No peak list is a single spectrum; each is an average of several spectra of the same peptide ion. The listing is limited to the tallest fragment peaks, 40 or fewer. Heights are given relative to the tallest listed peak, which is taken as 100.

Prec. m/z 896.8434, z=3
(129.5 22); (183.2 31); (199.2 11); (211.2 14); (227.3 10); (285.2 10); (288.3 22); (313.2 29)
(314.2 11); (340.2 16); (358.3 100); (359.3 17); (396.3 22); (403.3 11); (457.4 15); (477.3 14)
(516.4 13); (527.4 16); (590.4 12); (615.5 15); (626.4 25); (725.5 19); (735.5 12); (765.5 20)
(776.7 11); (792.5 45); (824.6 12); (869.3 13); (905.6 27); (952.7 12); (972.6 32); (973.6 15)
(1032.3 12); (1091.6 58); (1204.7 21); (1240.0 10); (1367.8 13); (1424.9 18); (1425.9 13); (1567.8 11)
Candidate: PLGQMVVVGAPSKPLELPAYAIVPGGK - 0.99
Mods: none | Elemental formula: C125H206N30O33S | Theoretical neutral mass: 2687.5084 Da | Share of listed intensity explained: 53% | Cleavages seen: 11 of 26
Assignments:
  358.3 y4
  457.4 y5 +V
  972.6 y10
  1424.9 y14
  869.3 y17²⁺ +PSK
  1032.3 y21²⁺
  765.5 y23³⁺ +MV
  1240.0 y25²⁺ +GQ
  211.2 b2 +PL
  396.3 b4 +GQ
  527.4 b5 +M
  626.4 b6 +V
  725.5 b7 +V
  824.6 b8 +V
  952.7 b10 +GA
  340.2 y4-H2O
  183.2 a2
  359.3 y4 isotope
  973.6 y10 isotope
  1425.9 y14 isotope

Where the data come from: organism=Zea mays. The fragmentation method was HCD. The fragment scans are low resolution (about ±0.5 m/z).